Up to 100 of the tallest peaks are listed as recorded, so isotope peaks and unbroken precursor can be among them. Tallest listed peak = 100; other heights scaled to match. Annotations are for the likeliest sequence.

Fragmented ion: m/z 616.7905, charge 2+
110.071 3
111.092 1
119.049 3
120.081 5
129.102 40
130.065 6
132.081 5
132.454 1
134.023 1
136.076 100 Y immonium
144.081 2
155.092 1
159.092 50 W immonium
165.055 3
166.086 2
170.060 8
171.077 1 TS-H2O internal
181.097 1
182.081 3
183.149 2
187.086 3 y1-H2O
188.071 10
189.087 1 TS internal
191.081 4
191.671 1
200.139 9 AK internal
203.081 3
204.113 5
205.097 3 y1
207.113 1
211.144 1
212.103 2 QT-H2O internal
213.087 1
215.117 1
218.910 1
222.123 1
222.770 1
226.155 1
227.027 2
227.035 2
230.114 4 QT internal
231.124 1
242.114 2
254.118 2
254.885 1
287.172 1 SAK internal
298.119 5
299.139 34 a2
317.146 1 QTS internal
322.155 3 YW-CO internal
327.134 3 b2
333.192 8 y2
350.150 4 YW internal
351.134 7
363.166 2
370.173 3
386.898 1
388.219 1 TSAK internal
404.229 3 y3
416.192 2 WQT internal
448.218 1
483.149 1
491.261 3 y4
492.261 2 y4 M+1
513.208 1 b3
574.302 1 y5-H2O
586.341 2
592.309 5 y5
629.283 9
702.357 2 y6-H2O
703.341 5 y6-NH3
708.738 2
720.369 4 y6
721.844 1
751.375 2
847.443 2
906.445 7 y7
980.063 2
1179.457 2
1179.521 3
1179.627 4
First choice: YYWQTSAKW
Assignment confidence: 0.99
Runners-up: none close
Modifications: none; Molecular formula: C61H77N13O15; Error: +0.2 ppm; Bonds covered: 7 of 8; Source protein: Dyslexia-associated protein KIAA0319-like protein (KIAA0319L, Q8IZA0); Protein's organism: Homo sapiens; Observed mass: 1231.566 Da

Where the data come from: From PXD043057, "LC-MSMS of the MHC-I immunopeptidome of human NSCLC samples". Taxon: Homo sapiens. Experimental condition: material: lung tumor tissue; clinical group: non-small cell lung carcinoma; extract: MHC class I immunoprecipitation (W6/32), eluted peptides. The spectra come from peptides that were not subjected to protease digestion. The instrument was orbitrap.